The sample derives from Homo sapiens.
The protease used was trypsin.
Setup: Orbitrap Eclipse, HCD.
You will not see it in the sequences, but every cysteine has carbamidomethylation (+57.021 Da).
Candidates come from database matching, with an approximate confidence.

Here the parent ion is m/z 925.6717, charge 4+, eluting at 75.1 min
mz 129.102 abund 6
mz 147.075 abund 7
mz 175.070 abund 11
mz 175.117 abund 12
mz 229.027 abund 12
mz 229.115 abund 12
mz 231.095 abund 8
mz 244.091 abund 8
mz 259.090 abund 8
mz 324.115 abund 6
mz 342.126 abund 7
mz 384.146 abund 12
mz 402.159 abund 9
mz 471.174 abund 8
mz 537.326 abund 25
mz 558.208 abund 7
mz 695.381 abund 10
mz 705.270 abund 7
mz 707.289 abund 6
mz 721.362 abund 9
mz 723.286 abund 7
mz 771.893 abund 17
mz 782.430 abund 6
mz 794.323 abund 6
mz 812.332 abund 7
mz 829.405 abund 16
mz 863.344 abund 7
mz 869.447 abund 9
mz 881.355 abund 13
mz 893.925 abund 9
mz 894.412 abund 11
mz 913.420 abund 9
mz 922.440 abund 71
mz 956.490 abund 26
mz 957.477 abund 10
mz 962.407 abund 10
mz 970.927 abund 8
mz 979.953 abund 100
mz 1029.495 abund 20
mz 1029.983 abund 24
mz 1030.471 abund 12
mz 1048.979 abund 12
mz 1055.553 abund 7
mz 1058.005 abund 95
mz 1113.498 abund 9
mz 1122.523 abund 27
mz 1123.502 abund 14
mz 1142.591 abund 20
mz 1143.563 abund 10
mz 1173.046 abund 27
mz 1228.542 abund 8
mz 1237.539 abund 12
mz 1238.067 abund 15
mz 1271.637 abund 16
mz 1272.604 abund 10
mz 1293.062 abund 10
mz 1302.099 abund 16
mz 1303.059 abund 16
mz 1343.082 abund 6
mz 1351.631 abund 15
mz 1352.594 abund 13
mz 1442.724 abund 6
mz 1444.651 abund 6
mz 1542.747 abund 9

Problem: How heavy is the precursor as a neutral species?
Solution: The neutral mass is 3698.658 Da, from (m/z − 1.00728) × 4.

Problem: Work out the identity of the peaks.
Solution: 979.953 = y19++, 1058.005 = y21++, 922.440 = y18++, 1173.046 = y23++, 1122.523 = y22++, 956.490 = y9, 537.326 = y4, 1142.591 = y11, 1029.495 = y20++, 771.893 = y15++, 1302.099 = y25++, 829.405 = y16++, 1271.637 = y12, 1351.631 = y26++, 881.355 = b10-H2O, 175.117 = y1, 1048.979 = y21-H2O++, 175.070 = b2, 1293.062 = y25-H2O++, 695.381 = y6, 893.925 = y17++, 721.362 = y14++, 1113.498 = y22-H2O++, 869.447 = y8, 913.420 = y18-H2O++, 402.159 = b5-H2O, 244.091 = b3-H2O, 1228.542 = y24-H2O++, 259.090 = EE internal, 231.095 = ET internal, 147.075 = a2, 1055.553 = y10, 723.286 = b8-H2O, 812.332 = b9, 1444.651 = y28++, 794.323 = b9-H2O, 782.430 = y7

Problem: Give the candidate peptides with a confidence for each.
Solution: SSSSASSFASVVEETEGVDGEDTGLESVSSSGTPHKR
Estimated probability: 99%